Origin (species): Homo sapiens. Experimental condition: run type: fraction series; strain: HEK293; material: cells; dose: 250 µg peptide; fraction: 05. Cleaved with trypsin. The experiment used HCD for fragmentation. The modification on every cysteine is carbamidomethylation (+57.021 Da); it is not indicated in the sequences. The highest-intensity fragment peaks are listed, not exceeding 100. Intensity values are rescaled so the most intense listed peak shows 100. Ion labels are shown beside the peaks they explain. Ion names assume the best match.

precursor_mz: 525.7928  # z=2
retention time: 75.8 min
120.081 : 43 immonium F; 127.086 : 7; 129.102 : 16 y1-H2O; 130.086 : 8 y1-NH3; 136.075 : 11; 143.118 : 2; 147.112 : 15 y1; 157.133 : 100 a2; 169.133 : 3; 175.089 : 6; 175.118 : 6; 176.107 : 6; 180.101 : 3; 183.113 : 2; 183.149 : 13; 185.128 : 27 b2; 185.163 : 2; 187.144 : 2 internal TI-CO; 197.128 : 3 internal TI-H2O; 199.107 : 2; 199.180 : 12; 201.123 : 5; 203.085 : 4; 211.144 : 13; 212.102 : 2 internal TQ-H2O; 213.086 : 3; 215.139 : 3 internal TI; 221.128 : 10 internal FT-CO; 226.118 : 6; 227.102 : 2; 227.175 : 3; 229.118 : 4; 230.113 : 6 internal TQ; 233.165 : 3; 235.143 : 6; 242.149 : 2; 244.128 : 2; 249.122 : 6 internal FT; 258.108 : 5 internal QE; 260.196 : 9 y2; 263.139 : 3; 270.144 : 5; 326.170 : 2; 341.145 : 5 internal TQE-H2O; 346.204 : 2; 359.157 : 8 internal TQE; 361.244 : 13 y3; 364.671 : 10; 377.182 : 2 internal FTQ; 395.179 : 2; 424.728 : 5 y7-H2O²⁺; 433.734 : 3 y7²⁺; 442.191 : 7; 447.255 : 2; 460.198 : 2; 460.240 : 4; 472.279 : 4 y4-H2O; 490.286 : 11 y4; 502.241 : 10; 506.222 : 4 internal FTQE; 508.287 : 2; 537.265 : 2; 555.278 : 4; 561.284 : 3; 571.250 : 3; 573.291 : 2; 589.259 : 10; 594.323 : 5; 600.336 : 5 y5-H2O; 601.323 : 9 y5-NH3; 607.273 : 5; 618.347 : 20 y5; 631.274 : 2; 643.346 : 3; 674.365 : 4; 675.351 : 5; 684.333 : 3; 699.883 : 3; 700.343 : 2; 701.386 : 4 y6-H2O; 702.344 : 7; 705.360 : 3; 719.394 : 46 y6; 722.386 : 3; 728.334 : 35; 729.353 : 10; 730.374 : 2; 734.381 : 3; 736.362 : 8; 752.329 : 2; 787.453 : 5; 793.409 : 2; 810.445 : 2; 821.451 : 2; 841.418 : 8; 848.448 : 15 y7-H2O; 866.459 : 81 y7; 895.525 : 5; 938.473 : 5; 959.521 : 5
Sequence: AIFTQETIK
Estimated confidence: confident, 99%
Error: -4.4 ppm
Bonds covered: 7 of 8
Species: Homo sapiens
Observed mass: 1049.571 Da